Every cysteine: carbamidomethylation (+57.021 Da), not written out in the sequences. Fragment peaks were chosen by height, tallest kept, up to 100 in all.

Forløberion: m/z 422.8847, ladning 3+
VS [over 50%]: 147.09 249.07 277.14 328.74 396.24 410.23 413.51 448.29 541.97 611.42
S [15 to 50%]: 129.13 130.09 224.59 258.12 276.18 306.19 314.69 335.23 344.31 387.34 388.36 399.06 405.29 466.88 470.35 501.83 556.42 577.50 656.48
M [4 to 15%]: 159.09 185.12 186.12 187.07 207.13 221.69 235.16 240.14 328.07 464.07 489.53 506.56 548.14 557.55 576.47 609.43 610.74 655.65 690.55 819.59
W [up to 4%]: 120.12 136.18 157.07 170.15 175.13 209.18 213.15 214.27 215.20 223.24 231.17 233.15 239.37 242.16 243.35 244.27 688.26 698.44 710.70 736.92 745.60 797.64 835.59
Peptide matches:
* AREIWYLCR	confident
Monoisotopic mass: 1265.6339 Da; Backbone bonds with an ion: 4 of 8; Protein's organism: Staphylococcus aureus; Neutral mass: 1265.632 Da; Stretches of unproven order: A1-I4, C8-R9
Peak labels: [(448.29, "y3"), (611.42, "y4"), (410.23, "b6^2"), (328.74, "b5^2"), (656.48, "b5"), (306.19, "y4^2"), (470.35, "b4"), (335.23, "y2"), (466.88, "b7^2"), (224.59, "y3^2"), (819.59, "b6"), (159.09, "Imm-W"), (136.18, "Imm-Y"), (157.07, "y1-18")]

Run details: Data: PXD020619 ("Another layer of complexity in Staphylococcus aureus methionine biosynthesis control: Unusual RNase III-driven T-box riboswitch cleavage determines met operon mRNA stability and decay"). Sampled organism(s): Staphylococcus aureus subsp. aureus str. Newman. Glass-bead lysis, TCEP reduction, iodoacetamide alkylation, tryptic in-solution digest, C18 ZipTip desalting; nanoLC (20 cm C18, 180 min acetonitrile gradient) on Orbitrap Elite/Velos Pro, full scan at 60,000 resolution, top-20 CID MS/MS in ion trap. Sample conditions: strain: Newman; material: cells; medium: chemically defined medium without methionine; treatment: methionine addition after methionine deprivation; dose: 10 mM methionine. Digested with trypsin. Fragment masses are of low resolution, good to about 0.5 m/z.